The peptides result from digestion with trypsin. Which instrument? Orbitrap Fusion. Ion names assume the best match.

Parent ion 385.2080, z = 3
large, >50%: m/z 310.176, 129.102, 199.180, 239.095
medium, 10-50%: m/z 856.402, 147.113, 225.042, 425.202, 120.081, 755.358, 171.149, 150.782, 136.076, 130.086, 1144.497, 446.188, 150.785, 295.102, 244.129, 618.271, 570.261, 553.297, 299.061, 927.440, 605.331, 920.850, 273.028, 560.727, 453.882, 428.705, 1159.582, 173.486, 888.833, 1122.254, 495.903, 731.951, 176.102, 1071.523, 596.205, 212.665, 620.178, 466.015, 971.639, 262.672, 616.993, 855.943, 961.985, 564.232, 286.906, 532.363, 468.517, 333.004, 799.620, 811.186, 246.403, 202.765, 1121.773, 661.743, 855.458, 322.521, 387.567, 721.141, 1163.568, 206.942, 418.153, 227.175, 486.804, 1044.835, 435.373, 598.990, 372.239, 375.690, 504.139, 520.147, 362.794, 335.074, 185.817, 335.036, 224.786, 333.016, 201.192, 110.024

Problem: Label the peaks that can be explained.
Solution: y1 +K at 147.113 | y2 +Y at 310.176 | y3 +D at 425.202 | y4 +K at 553.297 | y6 +SD at 755.358 | y7 +T at 856.402 | y7²⁺ at 428.705 | y8 +A at 927.440 | b2 +LL at 227.175 | y1-H2O at 129.102 | y1-NH3 at 130.086 | a2 at 199.180 | int(SDKD) at 446.188 | immonium Y at 136.076

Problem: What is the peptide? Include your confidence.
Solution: LLATSDKDYK
Probability correct: 99%
Not ruled out: nothing close

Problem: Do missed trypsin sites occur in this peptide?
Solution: 1 (after K7).

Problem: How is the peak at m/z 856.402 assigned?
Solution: What appears at m/z 856.402 is y7, namely the last 7 residues (TSDKDYK), charge 1+.

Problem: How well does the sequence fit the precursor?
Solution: Computed m/z 385.2082, giving -0.4 ppm error.